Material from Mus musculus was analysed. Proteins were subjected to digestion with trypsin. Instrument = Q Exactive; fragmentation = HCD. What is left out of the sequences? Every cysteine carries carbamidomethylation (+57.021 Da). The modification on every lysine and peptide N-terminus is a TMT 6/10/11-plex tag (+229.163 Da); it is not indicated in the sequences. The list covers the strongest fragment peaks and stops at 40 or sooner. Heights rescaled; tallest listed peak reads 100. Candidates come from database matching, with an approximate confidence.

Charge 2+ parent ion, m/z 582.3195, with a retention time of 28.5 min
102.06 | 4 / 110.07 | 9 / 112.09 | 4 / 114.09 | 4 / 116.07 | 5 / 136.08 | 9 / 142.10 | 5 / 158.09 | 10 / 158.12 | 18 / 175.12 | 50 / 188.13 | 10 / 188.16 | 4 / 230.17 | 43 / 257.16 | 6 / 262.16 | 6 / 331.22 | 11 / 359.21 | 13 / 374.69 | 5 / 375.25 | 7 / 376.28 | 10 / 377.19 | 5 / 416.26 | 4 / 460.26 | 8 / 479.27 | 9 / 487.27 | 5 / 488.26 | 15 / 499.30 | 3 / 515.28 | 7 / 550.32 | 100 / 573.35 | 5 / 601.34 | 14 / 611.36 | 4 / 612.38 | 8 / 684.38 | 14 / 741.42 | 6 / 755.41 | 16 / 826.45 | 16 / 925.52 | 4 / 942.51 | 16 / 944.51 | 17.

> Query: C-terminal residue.
R, that is, arginine.

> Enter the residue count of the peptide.
The peptide has 8 residues.

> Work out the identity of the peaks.
m/z 175.12: y1 +R
m/z 416.26: y4 +AAV
m/z 359.21: b1 +E
m/z 488.26: b2 +E
m/z 601.34: b3 +L
m/z 158.09: y1-NH3
m/z 257.16: y2-NH3
m/z 499.30: y5-CH4SO
m/z 612.38: y6-CH4SO
m/z 741.42: y7-CH4SO
m/z 684.38: b4-CH4SO
m/z 755.41: b5-CH4SO
m/z 826.45: b6-CH4SO
m/z 925.52: b7-CH4SO
m/z 331.22: a1
m/z 460.26: a2
m/z 573.35: a3
m/z 550.32: prec-CH4SO++
m/z 102.06: imm E
m/z 112.09: imm R-NH3
m/z 230.17: tag ion

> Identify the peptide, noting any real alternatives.
EELM[Oxidation]AAVR
How sure: 99%